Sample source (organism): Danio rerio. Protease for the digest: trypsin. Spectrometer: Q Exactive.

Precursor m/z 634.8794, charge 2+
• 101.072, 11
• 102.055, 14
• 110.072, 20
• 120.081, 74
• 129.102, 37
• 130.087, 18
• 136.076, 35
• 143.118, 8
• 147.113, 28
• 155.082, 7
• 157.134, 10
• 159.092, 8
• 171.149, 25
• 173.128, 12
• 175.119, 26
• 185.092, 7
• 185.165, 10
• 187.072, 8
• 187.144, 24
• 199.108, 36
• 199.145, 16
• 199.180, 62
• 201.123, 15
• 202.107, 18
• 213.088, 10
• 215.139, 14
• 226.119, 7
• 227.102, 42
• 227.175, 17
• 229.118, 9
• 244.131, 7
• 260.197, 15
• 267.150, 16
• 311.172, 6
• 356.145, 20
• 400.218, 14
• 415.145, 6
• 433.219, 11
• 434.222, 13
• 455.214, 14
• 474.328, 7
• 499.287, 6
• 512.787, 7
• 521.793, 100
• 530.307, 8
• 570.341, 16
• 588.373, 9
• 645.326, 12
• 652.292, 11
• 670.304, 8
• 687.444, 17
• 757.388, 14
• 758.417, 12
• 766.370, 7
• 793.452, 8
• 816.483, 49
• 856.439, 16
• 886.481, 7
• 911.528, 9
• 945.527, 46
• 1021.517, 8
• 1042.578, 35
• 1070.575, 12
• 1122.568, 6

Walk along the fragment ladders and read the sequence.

The precursor at m/z 634.8794, charge 2+, has a neutral mass of 1267.744 Da.

With water plus a proton (19.018) as the starting point, the y ladder from the C-terminus reads:
y1 147.113: +128.095 = K
y2 260.197: +113.084 = L/I
y4 474.328: +214.131 = a gap, perhaps L/I + T
y5 588.373: +114.045 = N
y6 687.444: +99.071 = V
y7 816.483: +129.039 = E
y8 945.527: +129.044 = E
y9 1042.578: +97.051 = P
Remaining mass between the last y ion and MH+: 226.17 = possibly L/I + L/I

These singly charged ions give only part of the sequence: <226.17>PEEVN<214.131>LK. Mass does not tell L from I, so L stands for either.

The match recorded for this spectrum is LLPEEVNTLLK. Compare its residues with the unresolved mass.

226.17 = LL (calculated 226.168)
214.131 = TL (calculated 214.132)
Whole peptide: calculated 1267.739 Da, measured 1267.744.

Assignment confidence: 0.99
Labelled peaks: imm(E) = 102.06, y1-H2O = 129.10, y1-NH3 = 130.09, y1 = 147.11, a2 = 199.18, b2 = 227.18, y2 = 260.20, PEE internal = 356.15, PEEV internal = 455.21, y4 = 474.33, y9-H2O++ = 512.79, y9++ = 521.79, y5 = 588.37, PEEVNT internal = 670.30, y6 = 687.44, y7 = 816.48, y8 = 945.53, y9 = 1042.58